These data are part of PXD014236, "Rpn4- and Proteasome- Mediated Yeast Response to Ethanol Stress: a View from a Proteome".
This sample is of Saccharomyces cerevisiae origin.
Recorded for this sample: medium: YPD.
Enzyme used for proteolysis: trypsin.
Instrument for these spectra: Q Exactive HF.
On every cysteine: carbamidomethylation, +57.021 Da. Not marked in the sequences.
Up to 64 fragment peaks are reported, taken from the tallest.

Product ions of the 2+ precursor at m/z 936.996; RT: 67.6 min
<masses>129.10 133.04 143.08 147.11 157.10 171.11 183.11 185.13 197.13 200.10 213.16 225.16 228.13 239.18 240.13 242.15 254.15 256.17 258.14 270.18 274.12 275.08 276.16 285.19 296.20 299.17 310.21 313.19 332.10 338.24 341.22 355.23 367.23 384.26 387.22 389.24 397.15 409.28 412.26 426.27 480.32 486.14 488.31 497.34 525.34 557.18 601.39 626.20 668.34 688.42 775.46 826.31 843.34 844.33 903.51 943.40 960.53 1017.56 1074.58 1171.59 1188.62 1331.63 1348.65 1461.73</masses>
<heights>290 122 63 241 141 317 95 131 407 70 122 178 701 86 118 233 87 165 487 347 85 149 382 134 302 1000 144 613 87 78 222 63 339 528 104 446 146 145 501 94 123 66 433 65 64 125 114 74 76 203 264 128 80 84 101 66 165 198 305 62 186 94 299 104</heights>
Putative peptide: IGVAAICNGGGGASSIVIEK [99%]
Mods: only the fixed ones
Calculated monoisotopic mass: 1871.9775 Da
Matched intensity: 71%
Measured neutral mass: 1871.977 Da
Peak assignments:
299.17	GVAA internal
228.13	GVA internal
384.26	a5
412.26	b5
258.14	y2-H2O
389.24	y3
488.31	y4
276.16	y2
270.18	b3
171.11	b2
1074.58	y12
1348.65	y14
129.10	y1-H2O
775.46	y7
147.11	y1
242.15	VAA internal
341.22	b4
688.42	y6
1017.56	y11
1188.62	y13
960.53	y10
256.17	AAI internal
275.08	CN internal
157.10	GV internal
185.13	AI internal
133.04	imm(C(cam))
213.16	IV internal
601.39	y5
387.22	SSIV internal
1461.73	y15
903.51	y9
1331.63	y14-NH3
332.10	CNG internal
274.12	IC internal
497.34	a6
525.34	b6
355.23	VAAI internal
143.08	AA internal
1171.59	y13-NH3